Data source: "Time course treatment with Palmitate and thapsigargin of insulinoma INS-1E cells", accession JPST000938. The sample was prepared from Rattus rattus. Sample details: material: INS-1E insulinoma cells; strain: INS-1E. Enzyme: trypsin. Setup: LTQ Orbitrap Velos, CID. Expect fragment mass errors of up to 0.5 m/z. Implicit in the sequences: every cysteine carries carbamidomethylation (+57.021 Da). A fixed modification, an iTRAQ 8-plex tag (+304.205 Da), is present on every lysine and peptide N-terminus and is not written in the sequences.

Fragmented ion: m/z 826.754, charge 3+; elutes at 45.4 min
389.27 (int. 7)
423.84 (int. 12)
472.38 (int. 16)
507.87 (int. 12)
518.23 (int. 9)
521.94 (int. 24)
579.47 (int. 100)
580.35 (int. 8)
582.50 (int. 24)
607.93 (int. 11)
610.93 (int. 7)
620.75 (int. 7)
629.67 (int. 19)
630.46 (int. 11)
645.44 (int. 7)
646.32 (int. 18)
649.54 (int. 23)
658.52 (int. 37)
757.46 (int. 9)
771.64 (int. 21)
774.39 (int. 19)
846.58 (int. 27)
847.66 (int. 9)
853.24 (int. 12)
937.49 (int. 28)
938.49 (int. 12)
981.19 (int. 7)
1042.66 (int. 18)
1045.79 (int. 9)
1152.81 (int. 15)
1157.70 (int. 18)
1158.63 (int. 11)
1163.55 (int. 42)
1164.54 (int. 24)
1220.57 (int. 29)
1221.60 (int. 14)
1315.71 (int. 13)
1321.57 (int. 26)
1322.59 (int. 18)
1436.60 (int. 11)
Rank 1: RLASGGPVDTGPEYQQEVDR
Confidence in the match: firm
PTMs: only the fixed ones | Formula: C98[13C]7H168N31[15N]O37 | Theoretical neutral mass: 2477.2453 Da | Explained intensity: 93% | Backbone bonds with an ion: 13 of 19 | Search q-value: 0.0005 | Source protein: ATP synthase peripheral stalk subunit F6, mitochondrial (Atp5pf, P21571) | Residues: 54-73 | Neutral mass: 2477.240 Da | Residues the ladder does not order: R1-A3, S4-G6, P12-E13, V18-D19
Ions assigned: 579.47 b9++; 1163.55 y9; 658.52 b11++; 1220.57 y10; 937.49 y7; 846.58 b6; 1321.57 y11; 582.50 y9++; 521.94 b8++; 1164.54 y9 isotope; 649.54 b11-H2O++; 771.64 b13++; 774.39 y6; 629.67 b10++; 646.32 y5; 1157.70 b9; 1042.66 b8; 1322.59 y11 isotope; 472.38 b7++; 1152.81 b19++; 1221.60 y10 isotope; 1315.71 b11; 938.49 y7 isotope; 853.24 b14++; 423.84 b6++; 1158.63 b9 isotope; 1436.60 y12; 847.66 b6 isotope; 518.23 y4; 1045.79 b17++; 981.19 b16++; 620.75 b10-H2O++; 610.93 y10++; 645.44 b3; 389.27 y3